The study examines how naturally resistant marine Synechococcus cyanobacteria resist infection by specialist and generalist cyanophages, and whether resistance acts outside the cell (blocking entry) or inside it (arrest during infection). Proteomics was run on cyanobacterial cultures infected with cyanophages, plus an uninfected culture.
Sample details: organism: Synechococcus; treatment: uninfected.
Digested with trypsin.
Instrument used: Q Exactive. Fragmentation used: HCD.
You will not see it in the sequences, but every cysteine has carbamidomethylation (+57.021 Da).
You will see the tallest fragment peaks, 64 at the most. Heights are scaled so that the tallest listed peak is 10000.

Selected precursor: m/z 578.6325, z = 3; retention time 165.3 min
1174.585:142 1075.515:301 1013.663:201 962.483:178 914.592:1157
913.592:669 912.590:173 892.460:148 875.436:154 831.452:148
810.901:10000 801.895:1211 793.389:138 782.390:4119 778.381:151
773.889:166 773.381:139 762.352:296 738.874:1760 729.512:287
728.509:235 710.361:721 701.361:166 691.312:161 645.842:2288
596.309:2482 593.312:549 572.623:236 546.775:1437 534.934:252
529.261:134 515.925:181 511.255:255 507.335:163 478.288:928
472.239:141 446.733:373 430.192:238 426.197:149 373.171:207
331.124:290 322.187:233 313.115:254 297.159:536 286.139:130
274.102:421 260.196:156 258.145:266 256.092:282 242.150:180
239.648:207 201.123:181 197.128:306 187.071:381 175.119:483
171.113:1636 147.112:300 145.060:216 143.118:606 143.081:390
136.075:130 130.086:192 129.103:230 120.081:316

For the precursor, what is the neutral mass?
(m/z − 1.00728) × 3 = 1732.876 Da.

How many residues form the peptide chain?
The peptide is 16 residues long.

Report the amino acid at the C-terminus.
R, that is, arginine.

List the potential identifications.
IGSGEVVAELADDRFR 99%

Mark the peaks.
120.08,immonium F
143.12,a(2)
145.06,int(GS)
171.11,b(2)
175.12,y(1)
187.07,int(GE)
239.65,y(3)^2+
256.09,int(SGE-18)
258.15,b(3)
274.10,int(SGE)
286.14,int(GEV)
297.16,y(4)^2+
322.19,y(2)
331.12,int(GSGE)
373.17,int(SGEV)
426.20,b(5)-18
446.73,y(7)^2+
478.29,y(3)
511.26,y(8)^2+
546.78,y(9)^2+
572.62,precursor-18^3+
593.31,y(4)
596.31,y(10)^2+
645.84,y(11)^2+
691.31,y(5)-17
701.36,y(12)-18^2+
710.36,y(12)^2+
738.87,y(13)^2+
762.35,y(6)-17
773.38,y(14)-18^2+
773.89,y(14)-18^2+ isotope
782.39,y(14)^2+
801.90,y(15)-18^2+
810.90,y(15)^2+
875.44,y(7)-17
892.46,y(7)
1075.52,y(9)-17
1174.59,y(10)-17

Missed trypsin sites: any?
1 left uncut: after R14.